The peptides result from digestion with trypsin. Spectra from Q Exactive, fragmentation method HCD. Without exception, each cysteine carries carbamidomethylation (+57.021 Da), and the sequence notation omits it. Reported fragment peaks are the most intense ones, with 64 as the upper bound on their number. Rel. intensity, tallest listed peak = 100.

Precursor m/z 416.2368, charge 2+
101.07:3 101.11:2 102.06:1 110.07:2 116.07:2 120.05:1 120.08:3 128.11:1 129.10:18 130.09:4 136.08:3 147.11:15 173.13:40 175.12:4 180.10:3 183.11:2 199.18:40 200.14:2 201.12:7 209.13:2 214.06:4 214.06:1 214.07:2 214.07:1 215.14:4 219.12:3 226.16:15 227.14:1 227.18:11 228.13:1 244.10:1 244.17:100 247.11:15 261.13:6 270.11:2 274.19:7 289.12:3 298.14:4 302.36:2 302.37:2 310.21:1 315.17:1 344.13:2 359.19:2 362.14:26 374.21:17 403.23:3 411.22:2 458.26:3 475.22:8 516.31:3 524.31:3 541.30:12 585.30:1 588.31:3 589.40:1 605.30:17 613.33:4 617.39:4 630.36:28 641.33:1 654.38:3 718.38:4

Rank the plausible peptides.
LIM[Oxidation]VDPK (high, 99%)

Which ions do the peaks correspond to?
[(101.11, "imm. K"), (129.10, "y1-H2O"), (130.09, "y1-NH3"), (147.11, "y1"), (199.18, "a2"), (219.12, "M[Oxidation]V-CO internal"), (226.16, "y2-H2O"), (227.14, "y2-NH3"), (227.18, "b2"), (244.17, "y2"), (247.11, "M[Oxidation]V internal"), (261.13, "IM[Oxidation] internal"), (310.21, "b3-CH4SO"), (359.19, "y3"), (362.14, "M[Oxidation]VD internal"), (374.21, "b3"), (458.26, "y4"), (475.22, "IM[Oxidation]VD internal"), (524.31, "b5-CH4SO"), (541.30, "y5-CH4SO"), (588.31, "b5"), (605.30, "y5"), (654.38, "y6-CH4SO"), (718.38, "y6")]